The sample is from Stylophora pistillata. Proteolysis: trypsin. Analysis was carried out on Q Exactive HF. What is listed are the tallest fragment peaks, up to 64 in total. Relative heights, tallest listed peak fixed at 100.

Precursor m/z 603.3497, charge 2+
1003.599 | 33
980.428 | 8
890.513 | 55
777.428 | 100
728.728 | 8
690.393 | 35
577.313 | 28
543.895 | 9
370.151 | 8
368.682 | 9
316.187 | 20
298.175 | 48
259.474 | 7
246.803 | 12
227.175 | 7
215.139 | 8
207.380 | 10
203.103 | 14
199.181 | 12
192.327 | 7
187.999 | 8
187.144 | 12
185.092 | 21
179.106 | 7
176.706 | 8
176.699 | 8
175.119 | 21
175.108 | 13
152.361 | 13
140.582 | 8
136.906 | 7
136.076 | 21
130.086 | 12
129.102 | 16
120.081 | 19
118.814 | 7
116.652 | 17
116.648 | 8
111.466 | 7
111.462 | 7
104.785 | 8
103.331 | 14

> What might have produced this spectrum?
TTLLSLGTMIR
Estimated probability: 99%
Close rivals: nothing close

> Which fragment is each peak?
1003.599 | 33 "y9"
980.428 | 8 "none"
890.513 | 55 "y8"
777.428 | 100 "y7"
728.728 | 8 "none"
690.393 | 35 "y6"
577.313 | 28 "y5"
543.895 | 9 "none"
370.151 | 8 "none"
368.682 | 9 "none"
316.187 | 20 "b3"
298.175 | 48 "b3-H2O"
259.474 | 7 "none"
246.803 | 12 "none"
227.175 | 7 "int. LL"
215.139 | 8 "int. TL"
207.380 | 10 "none"
203.103 | 14 "b2"
199.181 | 12 "int. LL-CO"
192.327 | 7 "none"
187.999 | 8 "none"
187.144 | 12 "int. TL-CO"
185.092 | 21 "b2-H2O"
179.106 | 7 "none"
176.706 | 8 "none"
176.699 | 8 "none"
175.119 | 21 "y1"
175.108 | 13 "a2"
152.361 | 13 "none"
140.582 | 8 "none"
136.906 | 7 "none"
136.076 | 21 "none"
130.086 | 12 "none"
129.102 | 16 "none"
120.081 | 19 "none"
118.814 | 7 "none"
116.652 | 17 "none"
116.648 | 8 "none"
111.466 | 7 "none"
111.462 | 7 "none"
104.785 | 8 "none"
103.331 | 14 "none"

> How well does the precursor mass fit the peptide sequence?
The theoretical value, m/z 603.3497, yields a relative error of -0.1 ppm.